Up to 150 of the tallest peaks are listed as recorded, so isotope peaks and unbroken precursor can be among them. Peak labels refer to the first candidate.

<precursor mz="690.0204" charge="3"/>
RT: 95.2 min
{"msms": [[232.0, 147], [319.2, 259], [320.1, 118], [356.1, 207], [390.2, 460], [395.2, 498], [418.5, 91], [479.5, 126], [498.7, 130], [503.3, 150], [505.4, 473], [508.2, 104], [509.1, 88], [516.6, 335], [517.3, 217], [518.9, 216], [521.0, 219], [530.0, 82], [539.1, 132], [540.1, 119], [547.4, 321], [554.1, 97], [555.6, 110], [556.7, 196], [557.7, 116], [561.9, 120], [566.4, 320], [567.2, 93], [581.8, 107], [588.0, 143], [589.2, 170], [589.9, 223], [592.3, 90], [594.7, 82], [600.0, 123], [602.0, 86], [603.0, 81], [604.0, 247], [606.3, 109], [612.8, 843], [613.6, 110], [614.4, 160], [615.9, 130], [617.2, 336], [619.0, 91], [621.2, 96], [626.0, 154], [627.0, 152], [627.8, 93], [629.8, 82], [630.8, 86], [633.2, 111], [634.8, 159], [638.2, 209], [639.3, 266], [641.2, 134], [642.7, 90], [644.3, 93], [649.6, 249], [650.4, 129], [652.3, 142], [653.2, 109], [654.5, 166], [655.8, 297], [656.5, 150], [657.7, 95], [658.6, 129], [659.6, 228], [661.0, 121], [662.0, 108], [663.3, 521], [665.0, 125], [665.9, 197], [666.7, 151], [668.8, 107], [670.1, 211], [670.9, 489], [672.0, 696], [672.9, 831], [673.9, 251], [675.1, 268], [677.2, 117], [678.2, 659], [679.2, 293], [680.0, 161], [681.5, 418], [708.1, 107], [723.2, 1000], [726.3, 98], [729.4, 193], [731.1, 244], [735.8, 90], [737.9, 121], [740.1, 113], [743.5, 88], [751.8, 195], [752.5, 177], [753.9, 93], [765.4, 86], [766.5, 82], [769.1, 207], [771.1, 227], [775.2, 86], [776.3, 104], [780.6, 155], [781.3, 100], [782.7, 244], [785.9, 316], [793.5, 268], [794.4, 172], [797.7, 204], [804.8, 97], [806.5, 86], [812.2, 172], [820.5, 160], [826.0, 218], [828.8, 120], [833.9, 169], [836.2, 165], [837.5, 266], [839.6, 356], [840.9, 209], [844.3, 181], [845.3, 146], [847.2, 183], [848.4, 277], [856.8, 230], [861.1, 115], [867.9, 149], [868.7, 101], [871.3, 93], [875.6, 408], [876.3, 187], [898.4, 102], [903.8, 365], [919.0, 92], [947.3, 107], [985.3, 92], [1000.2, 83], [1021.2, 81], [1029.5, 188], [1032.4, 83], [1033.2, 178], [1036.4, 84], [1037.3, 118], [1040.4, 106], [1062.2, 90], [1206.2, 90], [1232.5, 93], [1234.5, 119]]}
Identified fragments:
319.2	y3 +GSR
390.2	y4 +A
503.3	y5 +L
723.2	y7 +GY
516.6	y10(2+) +PVL
839.6	y16(2+)
793.5	b7
1036.4	b9 +NE
518.9	b9(2+)
1232.5	b11 +PV
617.2	b11(2+)
875.6	b16(2+)
903.8	b17(2+) +G
794.4	b7 M+1
Proposed sequence: FQDFGVVNEPVLGYLAGSR
ID confidence: probable
Alternatives: none
Mods: none
Theoretical neutral mass: 2067.0425 Da
Precursor mass error: -1.5 ppm
Intensity explained: 16%
Observed mass: 2067.039 Da
Stretches of unproven order: F1-D3, F4-V7, N8-E9, P10-V11, G13-Y14, S18-R19

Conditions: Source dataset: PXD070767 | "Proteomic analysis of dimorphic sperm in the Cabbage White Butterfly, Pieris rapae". Sample origin: Pieris rapae rapae. The sample: health: wild-caught adult male. Digestion of the proteins employed trypsin. Precursors were fragmented using CID; instrument: Orbitrap Fusion Lumos. Expect fragment mass errors of up to 0.5 m/z.